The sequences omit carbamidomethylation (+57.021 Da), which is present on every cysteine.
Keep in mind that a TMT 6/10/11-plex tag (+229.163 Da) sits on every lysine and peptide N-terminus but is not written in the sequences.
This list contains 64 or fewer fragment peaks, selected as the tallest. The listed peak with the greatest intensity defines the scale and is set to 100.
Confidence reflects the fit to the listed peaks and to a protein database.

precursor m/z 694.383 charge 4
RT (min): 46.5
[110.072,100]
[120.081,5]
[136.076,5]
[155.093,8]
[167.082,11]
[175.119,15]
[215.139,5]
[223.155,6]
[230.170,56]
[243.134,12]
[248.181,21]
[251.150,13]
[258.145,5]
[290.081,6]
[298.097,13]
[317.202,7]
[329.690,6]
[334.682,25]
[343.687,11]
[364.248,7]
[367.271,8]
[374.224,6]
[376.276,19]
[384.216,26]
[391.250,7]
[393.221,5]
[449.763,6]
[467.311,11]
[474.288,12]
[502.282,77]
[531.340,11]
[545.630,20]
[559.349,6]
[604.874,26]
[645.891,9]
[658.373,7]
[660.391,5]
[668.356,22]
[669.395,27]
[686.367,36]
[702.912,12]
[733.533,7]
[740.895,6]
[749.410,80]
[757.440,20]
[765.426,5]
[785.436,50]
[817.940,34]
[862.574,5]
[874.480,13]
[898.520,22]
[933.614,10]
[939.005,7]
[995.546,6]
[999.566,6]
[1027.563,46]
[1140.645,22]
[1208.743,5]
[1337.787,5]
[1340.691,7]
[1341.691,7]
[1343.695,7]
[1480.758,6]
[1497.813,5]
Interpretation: SGQPSVLELHCEFQAEKK
Assignment confidence: confident
Modifications: only the fixed ones | Molecular formula: C114[13C]12H203N28[15N]3O36S | Monoisotopic mass: 2773.5041 Da | Share of listed intensity explained: 80% | Backbone bonds with an ion: 16 of 17 | Neutral mass: 2773.503 Da | Order taken from the database: P4-S5
Identified fragments: imm(H) 110.072; imm(F) 120.081; int. LE-CO 215.139; int. LH-CO 223.155; cleaved tag 230.170; int. LE 243.134; int. LH 251.150; int. CE 290.081; int. HC 298.097; b1 317.202; y2++ 367.271; b2 374.224; y1 376.276; y4++ 467.311; a3 474.288; b3 502.282; y5++ 531.340; y9+++ 545.630; y6++ 604.874; a5 658.373; y7-H2O++ 660.391; b5-H2O 668.356; y7++ 669.395; b5 686.367; y2 733.533; y8-NH3++ 740.895; y8++ 749.410; a6 757.440; b6 785.436; y9++ 817.940; y3 862.574; y10++ 874.480; b7 898.520; y4 933.614; y11++ 939.005; y12++ 995.546; a8 999.566; b8 1027.563; b9 1140.645; y6 1208.743; y7 1337.787; y8 1497.813

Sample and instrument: The specimen is from Synechococcus elongatus PCC 7942 = FACHB-805. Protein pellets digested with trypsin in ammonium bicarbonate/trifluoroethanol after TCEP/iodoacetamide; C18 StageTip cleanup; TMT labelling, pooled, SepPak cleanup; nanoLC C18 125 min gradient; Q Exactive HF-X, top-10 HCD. Sample conditions: strain: PCC 7942. Proteins were cut into peptides with trypsin.